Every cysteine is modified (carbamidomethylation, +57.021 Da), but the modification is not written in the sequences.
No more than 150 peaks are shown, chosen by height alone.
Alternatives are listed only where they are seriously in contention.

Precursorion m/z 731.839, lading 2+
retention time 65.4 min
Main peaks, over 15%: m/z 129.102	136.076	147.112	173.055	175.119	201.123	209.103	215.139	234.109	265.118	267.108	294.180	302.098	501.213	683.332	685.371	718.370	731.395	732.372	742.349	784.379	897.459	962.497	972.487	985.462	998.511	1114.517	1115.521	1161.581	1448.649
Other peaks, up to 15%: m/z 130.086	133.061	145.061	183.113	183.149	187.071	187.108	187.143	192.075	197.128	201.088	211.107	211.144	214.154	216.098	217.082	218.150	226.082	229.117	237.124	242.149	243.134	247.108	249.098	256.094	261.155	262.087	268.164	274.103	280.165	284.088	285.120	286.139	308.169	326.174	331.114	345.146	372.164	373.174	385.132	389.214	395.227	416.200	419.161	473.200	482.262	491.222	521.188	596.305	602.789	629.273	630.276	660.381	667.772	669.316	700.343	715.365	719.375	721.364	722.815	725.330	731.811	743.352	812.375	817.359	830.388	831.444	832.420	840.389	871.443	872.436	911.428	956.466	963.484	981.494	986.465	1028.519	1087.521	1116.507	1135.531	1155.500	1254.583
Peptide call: DGEYTLTSNSTFK 99%
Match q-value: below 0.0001; Neutral mass: 1461.663 Da; Residues the ladder does not order: D1-G2
Interpreted peaks: y1-H2O = 129.102 | y1-NH3 = 130.086 | immonium Y = 136.076 | a2 = 145.061 | y1 = 147.112 | b2 = 173.055 | a3 = 274.103 | b3-H2O = 284.088 | y2 = 294.180 | b3 = 302.098 | y3 = 395.227 | y4 = 482.262 | y5 = 596.305 | y6 = 683.332 | y7 = 784.379 | y8 = 897.459 | y9-NH3 = 981.494 | y9 = 998.511 | y10 = 1161.581

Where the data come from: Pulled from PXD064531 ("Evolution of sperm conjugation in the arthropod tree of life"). Recorded for this sample: organism: Cuerna striata; material: spermatostyles (pooled from several males); extract: SDS-PAGE gel slice, in-gel tryptic digest; fraction: gel slice 2. Proteins were proteolysed with trypsin. These spectra were measured on Orbitrap Fusion Lumos.